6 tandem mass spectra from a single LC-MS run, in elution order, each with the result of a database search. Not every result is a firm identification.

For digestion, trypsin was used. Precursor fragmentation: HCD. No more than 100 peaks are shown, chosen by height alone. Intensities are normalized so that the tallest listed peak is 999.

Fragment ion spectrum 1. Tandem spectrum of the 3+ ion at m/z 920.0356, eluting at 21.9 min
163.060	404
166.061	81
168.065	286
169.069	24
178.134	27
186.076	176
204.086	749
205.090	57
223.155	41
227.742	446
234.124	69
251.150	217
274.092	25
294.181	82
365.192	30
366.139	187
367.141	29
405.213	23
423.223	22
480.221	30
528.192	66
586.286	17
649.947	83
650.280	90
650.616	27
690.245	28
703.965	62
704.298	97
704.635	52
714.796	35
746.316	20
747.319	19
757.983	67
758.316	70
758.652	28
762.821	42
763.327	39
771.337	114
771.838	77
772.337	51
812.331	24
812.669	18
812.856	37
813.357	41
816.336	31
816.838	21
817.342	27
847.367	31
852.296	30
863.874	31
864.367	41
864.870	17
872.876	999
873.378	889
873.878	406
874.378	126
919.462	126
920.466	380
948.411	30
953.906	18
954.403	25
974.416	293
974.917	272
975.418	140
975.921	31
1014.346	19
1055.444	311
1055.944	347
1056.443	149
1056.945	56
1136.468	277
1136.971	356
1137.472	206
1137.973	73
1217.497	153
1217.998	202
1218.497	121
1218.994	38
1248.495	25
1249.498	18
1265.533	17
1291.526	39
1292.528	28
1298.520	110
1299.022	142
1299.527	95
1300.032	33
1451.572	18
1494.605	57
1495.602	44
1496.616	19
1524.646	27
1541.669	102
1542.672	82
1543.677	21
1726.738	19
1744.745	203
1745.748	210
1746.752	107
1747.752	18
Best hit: LHNDNTTC[+57.0215]YEFK plus an N-glycan near 1216 Da; its composition is open (confidence 90%)
Peak labels: y2 294.18; y3 423.22; y4 586.29; y5 746.32; y6 847.37; y7 948.41; y10 1291.53; y11++ 714.80; b2 251.15; b3 365.19; b4 480.22; b10 1248.50; y3-H2O 405.21; a2 223.16; ox HexNAc-2H2O 168.07; ox HexNAc-H2O 186.08; ox HexNAc 204.09; ox HexHexNAc 366.14; ox Hex2HexNAc 528.19; Y2+++ 649.95; Y3+++ 703.97; Y4+++ 757.98; Y0++ 771.34; Y1++ 872.88; Y2++ 974.42; Y3++ 1055.44; Y4++ 1136.47; Y5++ 1217.50; Y0 1541.67; Y1 1744.75; ox HexNAc-2H2O M+1 169.07; ox HexNAc M+1 205.09; ox HexHexNAc M+1 367.14; Y2+++ M+1 650.28; Y2+++ M+2 650.62; Y3+++ M+1 704.30; Y3+++ M+2 704.64; y5 M+1 747.32; Y4+++ M+1 758.32; Y4+++ M+2 758.65; Y0++ M+1 771.84; Y0++ M+2 772.34; Y1++ M+1 873.38; Y1++ M+2 873.88; Y1++ M+3 874.38; Y2++ M+1 974.92; Y2++ M+2 975.42; Y2++ M+3 975.92; Y3++ M+1 1055.94; Y3++ M+2 1056.44; Y3++ M+3 1056.95; Y4++ M+1 1136.97; Y4++ M+2 1137.47; Y4++ M+3 1137.97; Y5++ M+1 1218.00; Y5++ M+2 1218.50; Y5++ M+3 1218.99; b10 M+1 1249.50; y10 M+1 1292.53; Y0 M+1 1542.67; Y0 M+2 1543.68; Y1 M+1 1745.75; Y1 M+2 1746.75; Y1 M+3 1747.75

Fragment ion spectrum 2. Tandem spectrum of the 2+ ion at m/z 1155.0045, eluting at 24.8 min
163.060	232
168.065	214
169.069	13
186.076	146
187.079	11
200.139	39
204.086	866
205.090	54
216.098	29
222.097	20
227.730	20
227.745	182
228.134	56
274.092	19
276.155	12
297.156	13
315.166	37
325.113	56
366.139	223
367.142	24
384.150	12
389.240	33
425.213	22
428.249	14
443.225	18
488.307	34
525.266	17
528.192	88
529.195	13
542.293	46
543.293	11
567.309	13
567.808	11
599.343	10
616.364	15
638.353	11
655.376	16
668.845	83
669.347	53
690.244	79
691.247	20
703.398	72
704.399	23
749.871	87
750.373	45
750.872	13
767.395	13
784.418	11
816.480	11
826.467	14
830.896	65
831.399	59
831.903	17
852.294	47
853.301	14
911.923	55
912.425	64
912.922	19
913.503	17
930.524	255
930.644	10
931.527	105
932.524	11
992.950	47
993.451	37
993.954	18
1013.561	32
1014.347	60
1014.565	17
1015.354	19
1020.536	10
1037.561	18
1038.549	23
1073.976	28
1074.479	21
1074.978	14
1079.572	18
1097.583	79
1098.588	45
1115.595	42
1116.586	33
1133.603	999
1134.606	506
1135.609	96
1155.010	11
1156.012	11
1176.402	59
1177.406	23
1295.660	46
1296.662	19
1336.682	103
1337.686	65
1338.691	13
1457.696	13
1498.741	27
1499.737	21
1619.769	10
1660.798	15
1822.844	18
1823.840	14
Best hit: N[+1378.4757]ISQVLEK (confidence 90%)
PTMs: an N-glycan of composition HexNAc2Hex6 on N1; Backbone bonds with an ion: 7 of 7; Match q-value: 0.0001; Order taken from the database: none
Peak labels: y2 276.16; y3 389.24; y4 488.31; y5 616.36; y6 703.40; y7 816.48; b2 228.13; b3 315.17; b4 443.23; b5 542.29; b6 655.38; b7 784.42; b3-H2O 297.16; b4-H2O 425.21; b5-NH3 525.27; b6-NH3 638.35; b7-NH3 767.40; a2 200.14; ox HexNAc-2H2O 168.07; ox HexNAc-H2O 186.08; ox HexNAc 204.09; ox HexHexNAc 366.14; ox Hex2HexNAc 528.19; Y1++ 567.31; Y2++ 668.85; Y3++ 749.87; Y4++ 830.90; Y5++ 911.92; Y0 930.52; Y1 1133.60; Y2 1336.68; Y3 1498.74; Y4 1660.80; Y5 1822.84; parent++ 1155.01; internal SQ 216.10; internal ISQV 428.25; ox HexNAc-2H2O M+1 169.07; ox HexNAc-H2O M+1 187.08; ox HexNAc M+1 205.09; ox HexHexNAc M+1 367.14; ox Hex2HexNAc M+1 529.20; b5 M+1 543.29; Y1++ M+1 567.81; Y2++ M+1 669.35; y6 M+1 704.40; Y3++ M+1 750.37; Y3++ M+2 750.87; Y4++ M+1 831.40; Y4++ M+2 831.90; Y5++ M+1 912.43; Y5++ M+2 912.92; Y0 M+1 931.53; Y0 M+2 932.52; Y1 M+1 1134.61; Y1 M+2 1135.61; Y2 M+1 1337.69; Y2 M+2 1338.69; Y3 M+1 1499.74; Y5 M+1 1823.84

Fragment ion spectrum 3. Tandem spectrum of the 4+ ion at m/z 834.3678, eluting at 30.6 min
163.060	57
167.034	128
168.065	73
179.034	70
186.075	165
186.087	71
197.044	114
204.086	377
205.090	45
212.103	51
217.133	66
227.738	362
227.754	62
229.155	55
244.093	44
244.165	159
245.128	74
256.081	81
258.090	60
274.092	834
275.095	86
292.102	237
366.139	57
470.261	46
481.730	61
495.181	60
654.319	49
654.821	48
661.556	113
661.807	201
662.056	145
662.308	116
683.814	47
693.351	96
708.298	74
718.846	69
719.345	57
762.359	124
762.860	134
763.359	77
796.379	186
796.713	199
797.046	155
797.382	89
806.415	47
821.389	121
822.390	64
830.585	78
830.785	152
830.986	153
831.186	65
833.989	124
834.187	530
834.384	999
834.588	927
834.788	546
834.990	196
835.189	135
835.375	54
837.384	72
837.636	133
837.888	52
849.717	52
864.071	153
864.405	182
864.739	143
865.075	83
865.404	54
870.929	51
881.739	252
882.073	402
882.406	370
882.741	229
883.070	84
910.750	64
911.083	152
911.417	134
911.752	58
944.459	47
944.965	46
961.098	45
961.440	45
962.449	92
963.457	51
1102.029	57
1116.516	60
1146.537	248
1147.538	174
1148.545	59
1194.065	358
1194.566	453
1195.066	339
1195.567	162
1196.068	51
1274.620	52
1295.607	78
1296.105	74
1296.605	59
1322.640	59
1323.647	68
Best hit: GQQDAFEGTTEGPRPQAFPEPK plus O-linked sugar of composition HexNAc1Hex1NeuAc2 (+947.323 Da), site not determined (confidence 90%)
Peak labels: y2 244.17; y4 470.26; y15++ 806.42; y16++ 870.93; y17++ 944.46; b2 186.09; ox HexNAc-2H2O 168.07; ox HexNAc-H2O 186.08; ox HexNAc 204.09; ox NeuAc-H2O 274.09; ox NeuAc 292.10; ox HexHexNAc 366.14; Y0+++ 796.38; Y1+++ 864.07; Y0++ 1194.07; Y1++ 1295.61; ox HexNAc M+1 205.09; ox NeuAc-H2O M+1 275.10; Y0+++ M+1 796.71; Y0+++ M+2 797.05; Y0+++ M+3 797.38; Y1+++ M+1 864.41; Y1+++ M+2 864.74; Y1+++ M+3 865.08; y17++ M+1 944.97; Y0++ M+1 1194.57; Y0++ M+2 1195.07; Y0++ M+3 1195.57; Y1++ M+1 1296.11; Y1++ M+2 1296.61

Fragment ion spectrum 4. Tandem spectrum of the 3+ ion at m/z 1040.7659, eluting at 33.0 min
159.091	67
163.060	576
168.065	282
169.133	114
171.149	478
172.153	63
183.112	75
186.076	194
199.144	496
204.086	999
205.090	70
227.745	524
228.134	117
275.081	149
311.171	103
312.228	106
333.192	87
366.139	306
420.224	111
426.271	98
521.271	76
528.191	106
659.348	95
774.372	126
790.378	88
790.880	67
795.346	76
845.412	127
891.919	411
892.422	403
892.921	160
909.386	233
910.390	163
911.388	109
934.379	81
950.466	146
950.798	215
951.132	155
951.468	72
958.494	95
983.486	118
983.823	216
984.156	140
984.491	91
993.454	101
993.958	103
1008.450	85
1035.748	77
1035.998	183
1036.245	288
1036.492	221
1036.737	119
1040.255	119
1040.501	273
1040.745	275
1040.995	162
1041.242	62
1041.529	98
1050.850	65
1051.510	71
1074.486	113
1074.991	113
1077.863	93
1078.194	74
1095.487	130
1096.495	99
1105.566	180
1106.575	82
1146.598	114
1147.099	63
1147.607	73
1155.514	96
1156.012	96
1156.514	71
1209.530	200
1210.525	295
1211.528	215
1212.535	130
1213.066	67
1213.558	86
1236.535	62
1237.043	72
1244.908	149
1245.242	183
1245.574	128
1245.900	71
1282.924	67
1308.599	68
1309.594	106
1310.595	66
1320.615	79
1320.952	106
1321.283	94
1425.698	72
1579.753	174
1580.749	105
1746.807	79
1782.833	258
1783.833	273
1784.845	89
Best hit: N[+1540.5285]C[+57.0215]SIFLADINQER (confidence 90%)
PTMs: an N-glycan of composition HexNAc2Hex7 on N1 and carbamidomethylation on C2; Backbone bonds with an ion: 6 of 12; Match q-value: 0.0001; Order taken from the database: N1-C2, S3-I4, I9-R13
Peak labels: y5 659.35; y6 774.37; y7 845.41; y8 958.49; y9 1105.57; b2 275.08; ox HexNAc-2H2O 168.07; ox HexNAc-H2O 186.08; ox HexNAc 204.09; ox HexHexNAc 366.14; ox Hex2HexNAc 528.19; Y0++ 790.38; Y1++ 891.92; Y2++ 993.45; Y3++ 1074.49; Y4++ 1155.51; Y5++ 1236.54; Y0 1579.75; Y1 1782.83; ox HexNAc M+1 205.09; Y0++ M+1 790.88; Y1++ M+1 892.42; Y1++ M+2 892.92; Y2++ M+1 993.96; Y3++ M+1 1074.99; y9 M+1 1106.58; Y4++ M+1 1156.01; Y4++ M+2 1156.51; Y5++ M+1 1237.04; Y0 M+1 1580.75; Y1 M+1 1783.83; Y1 M+2 1784.85

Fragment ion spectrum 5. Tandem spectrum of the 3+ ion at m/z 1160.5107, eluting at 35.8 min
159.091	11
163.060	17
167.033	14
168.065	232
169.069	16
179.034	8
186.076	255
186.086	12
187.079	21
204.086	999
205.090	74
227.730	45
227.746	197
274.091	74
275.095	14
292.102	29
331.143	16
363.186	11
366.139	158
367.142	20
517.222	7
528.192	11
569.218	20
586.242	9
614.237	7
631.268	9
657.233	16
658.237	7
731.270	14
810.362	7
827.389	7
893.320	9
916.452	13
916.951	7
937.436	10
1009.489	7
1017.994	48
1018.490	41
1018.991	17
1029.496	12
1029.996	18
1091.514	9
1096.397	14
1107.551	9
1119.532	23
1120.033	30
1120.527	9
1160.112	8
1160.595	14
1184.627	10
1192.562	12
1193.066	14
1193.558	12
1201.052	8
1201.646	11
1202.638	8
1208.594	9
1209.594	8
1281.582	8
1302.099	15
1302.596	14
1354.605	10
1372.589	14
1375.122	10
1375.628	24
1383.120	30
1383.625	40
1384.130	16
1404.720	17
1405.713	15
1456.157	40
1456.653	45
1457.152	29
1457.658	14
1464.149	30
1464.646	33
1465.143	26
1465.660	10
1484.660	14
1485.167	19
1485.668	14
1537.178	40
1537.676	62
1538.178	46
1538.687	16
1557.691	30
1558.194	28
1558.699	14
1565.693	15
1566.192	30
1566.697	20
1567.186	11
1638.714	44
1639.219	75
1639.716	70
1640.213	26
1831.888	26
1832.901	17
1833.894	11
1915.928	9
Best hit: unknown

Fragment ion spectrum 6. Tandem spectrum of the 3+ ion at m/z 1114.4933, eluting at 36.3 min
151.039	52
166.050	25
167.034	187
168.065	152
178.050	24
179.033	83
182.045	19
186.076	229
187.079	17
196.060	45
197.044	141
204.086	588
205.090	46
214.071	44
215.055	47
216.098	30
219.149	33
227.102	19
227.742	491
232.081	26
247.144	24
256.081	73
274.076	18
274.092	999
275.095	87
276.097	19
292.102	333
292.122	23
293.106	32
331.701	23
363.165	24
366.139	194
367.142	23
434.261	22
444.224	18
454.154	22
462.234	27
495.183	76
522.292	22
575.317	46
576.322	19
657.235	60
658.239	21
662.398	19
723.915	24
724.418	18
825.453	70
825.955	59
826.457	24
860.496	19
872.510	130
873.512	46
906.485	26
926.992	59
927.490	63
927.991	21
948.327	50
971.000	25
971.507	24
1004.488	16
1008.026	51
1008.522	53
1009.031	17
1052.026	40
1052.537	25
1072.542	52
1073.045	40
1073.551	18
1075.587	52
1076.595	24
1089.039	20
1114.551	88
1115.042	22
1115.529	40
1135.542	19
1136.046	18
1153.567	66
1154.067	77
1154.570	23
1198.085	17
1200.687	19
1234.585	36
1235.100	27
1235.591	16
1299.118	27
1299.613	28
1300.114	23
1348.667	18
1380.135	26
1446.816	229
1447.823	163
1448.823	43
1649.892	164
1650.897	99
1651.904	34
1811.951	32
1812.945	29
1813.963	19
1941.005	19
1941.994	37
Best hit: VFSQIPEVITVSK with O-linked sugar of composition HexNAc2Hex2NeuAc4 (+1894.646 Da) (unlocalised) (confidence 90%)
Peak labels: y4 434.26; y8 872.51; y11 1200.69; b2 247.14; b4 462.23; b5 575.32; b4-H2O 444.22; a2 219.15; ox HexNAc-2H2O 168.07; ox HexNAc-H2O 186.08; ox HexNAc 204.09; ox NeuAc-H2O 274.09; ox NeuAc 292.10; ox HexHexNAc 366.14; ox HexHexNAcNeuAc 657.24; Y0++ 723.92; Y1++ 825.45; Y0 1446.82; Y1 1649.89; internal SQ 216.10; internal PE 227.10; internal FSQ 363.17; ox HexNAc-H2O M+1 187.08; ox HexNAc M+1 205.09; ox NeuAc-H2O M+1 275.10; ox NeuAc-H2O M+2 276.10; ox NeuAc M+1 293.11; ox HexHexNAc M+1 367.14; b5 M+1 576.32; ox HexHexNAcNeuAc M+1 658.24; Y0++ M+1 724.42; Y1++ M+1 825.96; Y1++ M+2 826.46; y8 M+1 873.51; Y0 M+1 1447.82; Y0 M+2 1448.82; Y1 M+1 1650.90; Y1 M+2 1651.90